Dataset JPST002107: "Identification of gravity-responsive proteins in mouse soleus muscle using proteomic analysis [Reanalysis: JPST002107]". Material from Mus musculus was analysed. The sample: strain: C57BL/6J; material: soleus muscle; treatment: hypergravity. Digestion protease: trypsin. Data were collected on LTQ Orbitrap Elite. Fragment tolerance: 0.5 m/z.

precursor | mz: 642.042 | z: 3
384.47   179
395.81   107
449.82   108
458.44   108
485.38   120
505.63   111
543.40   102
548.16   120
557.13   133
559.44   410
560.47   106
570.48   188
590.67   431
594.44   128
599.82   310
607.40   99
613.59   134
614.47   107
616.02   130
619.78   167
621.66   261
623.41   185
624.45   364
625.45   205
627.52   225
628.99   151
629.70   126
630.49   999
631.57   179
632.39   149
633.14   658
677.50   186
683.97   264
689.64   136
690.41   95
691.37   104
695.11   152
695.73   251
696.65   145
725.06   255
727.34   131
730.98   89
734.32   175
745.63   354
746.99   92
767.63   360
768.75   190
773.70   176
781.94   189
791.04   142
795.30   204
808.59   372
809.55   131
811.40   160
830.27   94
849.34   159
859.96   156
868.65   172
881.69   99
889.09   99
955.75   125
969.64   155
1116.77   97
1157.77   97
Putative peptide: (cam)-RLPVATIFTTHATLLGR 0.60
Observed mass: 1923.104 Da
Peak assignments: {"y(7) 2+": 384.47, "y(4)": 458.44, "y(9) 2+": 485.38, "y(5)": 559.44, "y(5) isotope": 560.47, "b(5)": 594.44, "y(6)": 630.49, "y(6) isotope": 631.57, "b(6)-H2O": 677.50, "y(7)": 767.63, "y(7) isotope": 768.75, "b(7)": 808.59, "b(7) isotope": 809.55, "y(8)": 868.65, "b(8)": 955.75, "y(9)": 969.64, "y(10)": 1116.77, "b(10)": 1157.77}